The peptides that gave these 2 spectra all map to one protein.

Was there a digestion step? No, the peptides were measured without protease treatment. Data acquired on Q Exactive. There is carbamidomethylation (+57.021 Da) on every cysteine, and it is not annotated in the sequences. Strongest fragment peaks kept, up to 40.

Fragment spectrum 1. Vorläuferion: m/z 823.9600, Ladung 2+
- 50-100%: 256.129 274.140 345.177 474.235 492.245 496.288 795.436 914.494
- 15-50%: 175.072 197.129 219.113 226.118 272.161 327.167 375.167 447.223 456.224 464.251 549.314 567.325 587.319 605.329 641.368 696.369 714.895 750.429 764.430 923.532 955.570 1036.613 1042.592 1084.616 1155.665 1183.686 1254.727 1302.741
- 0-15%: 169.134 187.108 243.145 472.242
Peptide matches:
  SSVAFIKPGVNKAEVT, probability 99%
Explained peaks:
ion	m/z
y(9)	914.494
y(10)	1042.592
y(11)	1155.665
y(12)	1302.741
b(2)	175.072
b(3)	274.140
b(4)	345.177
b(5)	492.245
b(6)	605.329
b(14)++	714.895
b(15)++	764.430
b(3)-H2O	256.129
b(4)-H2O	327.167
b(5)-H2O	474.235
b(6)-H2O	587.319
b(13)-H2O++	641.368
a(5)	464.251
int. SV	187.108
int. AF	219.113
int. NK	243.145
int. PGVNK	496.288
int. PGVNKA	567.325

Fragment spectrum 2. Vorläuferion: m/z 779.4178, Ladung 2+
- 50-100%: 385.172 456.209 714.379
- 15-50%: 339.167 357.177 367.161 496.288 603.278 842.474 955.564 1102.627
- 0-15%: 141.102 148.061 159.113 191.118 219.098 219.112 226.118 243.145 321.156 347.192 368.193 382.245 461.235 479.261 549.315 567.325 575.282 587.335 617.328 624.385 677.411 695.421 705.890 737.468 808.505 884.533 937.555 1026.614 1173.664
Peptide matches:
  (pyro)-QSSVAFIKPGVNKAE, probability 99%
Explained peaks:
ion	m/z
y(1)	148.061
y(2)	219.098
y(3)	347.192
y(4)	461.235
y(6)	617.328
y(7)	714.379
y(8)	842.474
y(9)	955.564
y(10)	1102.627
y(11)	1173.664
y(11)++	587.335
b(4)	385.172
b(5)	456.209
b(6)	603.278
b(14)++	705.890
y(9)-H2O	937.555
b(4)-H2O	367.161
a(4)	357.177
a(6)	575.282
int. AF-CO	191.118
int. AF	219.112
int. NK	243.145
int. PGVN	368.193
int. KPGV	382.245
int. PGVNK	496.288
int. PGVNKA	567.325

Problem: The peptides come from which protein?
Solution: SLAM family member 5 (Cd84, Q18PI6, Mus musculus).

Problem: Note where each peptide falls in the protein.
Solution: QSSVAFIKPGVNKAE (57-71), SSVAFIKPGVNKAEVT (58-73).

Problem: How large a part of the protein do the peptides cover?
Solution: Of the 329 residues in the protein, the peptides cover 17, or 5%.